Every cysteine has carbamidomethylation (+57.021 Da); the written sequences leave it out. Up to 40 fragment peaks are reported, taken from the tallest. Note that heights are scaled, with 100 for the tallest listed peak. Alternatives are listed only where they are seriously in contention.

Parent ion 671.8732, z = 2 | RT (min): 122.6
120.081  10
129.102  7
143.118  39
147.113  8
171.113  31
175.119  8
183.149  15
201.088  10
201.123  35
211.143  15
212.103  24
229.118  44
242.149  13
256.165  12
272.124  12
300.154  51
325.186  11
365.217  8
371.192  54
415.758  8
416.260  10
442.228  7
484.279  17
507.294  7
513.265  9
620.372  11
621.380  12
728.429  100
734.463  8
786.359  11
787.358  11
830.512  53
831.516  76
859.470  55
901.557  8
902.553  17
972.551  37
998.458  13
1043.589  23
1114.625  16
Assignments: 175.12 = y_1 +R; 728.43 = y_6; 859.47 = y_7 +M; 972.55 = y_8 +L; 1043.59 = y_9 +A; 1114.63 = y_10 +A; 229.12 = b_2 +DL; 300.15 = b_3 +A; 371.19 = b_4 +A; 484.28 = b_5 +L; 201.12 = a_2; 183.15 = internal PI-CO; 211.14 = internal PI; 256.17 = internal LAA
Possible identities:
1. DLAALMPIITER - 99%
PTMs: none
Molecular formula: C59H103N15O18S
Calculated mass: 1341.7326 Da
Share of listed intensity explained: 53%
Cleavages seen: 6 of 11
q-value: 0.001
Probably co-isolated: AVAEAASADPNLAPLLAAFAK [z=3] - 147.11 = y_1; 171.11 = b_2; 242.15 = b_3; 365.22 = y_3; 442.23 = b_5; 507.29 = y_5; 513.27 = b_6; 620.37 = y_6; 786.36 = b_9; 830.51 = y_8

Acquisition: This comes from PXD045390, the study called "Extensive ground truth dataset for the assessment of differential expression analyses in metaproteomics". The protease used was trypsin. MS instrument: Orbitrap Exploris 480 | fragmentation: HCD.